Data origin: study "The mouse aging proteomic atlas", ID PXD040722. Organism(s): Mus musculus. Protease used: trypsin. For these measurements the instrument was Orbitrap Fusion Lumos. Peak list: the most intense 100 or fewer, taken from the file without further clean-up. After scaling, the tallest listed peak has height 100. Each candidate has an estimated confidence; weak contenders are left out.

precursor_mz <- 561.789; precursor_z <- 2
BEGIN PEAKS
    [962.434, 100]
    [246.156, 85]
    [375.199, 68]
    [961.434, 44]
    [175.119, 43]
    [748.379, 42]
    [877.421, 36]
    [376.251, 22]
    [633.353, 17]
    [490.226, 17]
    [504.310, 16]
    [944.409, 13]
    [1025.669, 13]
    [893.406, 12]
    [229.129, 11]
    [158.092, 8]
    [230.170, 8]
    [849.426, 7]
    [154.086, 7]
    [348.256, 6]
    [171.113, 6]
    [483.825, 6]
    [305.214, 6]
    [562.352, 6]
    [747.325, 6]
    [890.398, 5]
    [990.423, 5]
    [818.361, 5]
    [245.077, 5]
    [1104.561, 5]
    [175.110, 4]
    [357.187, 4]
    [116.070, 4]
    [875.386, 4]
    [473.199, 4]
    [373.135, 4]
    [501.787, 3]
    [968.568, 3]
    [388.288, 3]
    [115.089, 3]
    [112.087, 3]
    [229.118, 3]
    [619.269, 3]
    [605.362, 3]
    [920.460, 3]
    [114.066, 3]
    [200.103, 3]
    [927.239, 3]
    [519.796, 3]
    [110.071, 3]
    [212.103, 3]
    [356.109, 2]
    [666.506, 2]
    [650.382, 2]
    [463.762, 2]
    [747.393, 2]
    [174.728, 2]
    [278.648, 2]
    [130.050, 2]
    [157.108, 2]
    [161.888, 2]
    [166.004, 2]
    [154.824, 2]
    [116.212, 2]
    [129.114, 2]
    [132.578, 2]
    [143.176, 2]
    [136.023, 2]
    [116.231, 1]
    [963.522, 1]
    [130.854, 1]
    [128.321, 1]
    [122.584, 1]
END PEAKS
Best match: [+304.2071]-AQEDEAR
Chance of being right: 99%
Mods: a TMTpro tag on the N-terminus; Calculated mass: 1121.5638 Da; Source protein: Na(+)/H(+) exchange regulatory cofactor NHE-RF2 (Nherf2, Q9JHL1); Protein positions: 218-224; Species: Mus musculus; Precursor neutral mass: 1121.563 Da; Residues whose order the peaks leave open: none
Peak labels:
* 112.087 = imm R-NH3
* 129.114 = imm R
* 157.108 = y1-H2O
* 158.092 = y1-NH3
* 175.119 = y1
* 229.129 = y2-NH3
* 245.077 = internal-ED
* 246.156 = y2
* 305.214 = cleaved tag
* 348.256 = a1
* 357.187 = y3-H2O
* 373.135 = internal-QED
* 375.199 = y3
* 376.251 = b1
* 473.199 = y4-NH3
* 490.226 = y4
* 504.310 = b2
* 605.362 = a3
* 619.269 = y5
* 633.353 = b3
* 747.325 = y6
* 748.379 = b4
* 849.426 = a5
* 877.421 = b5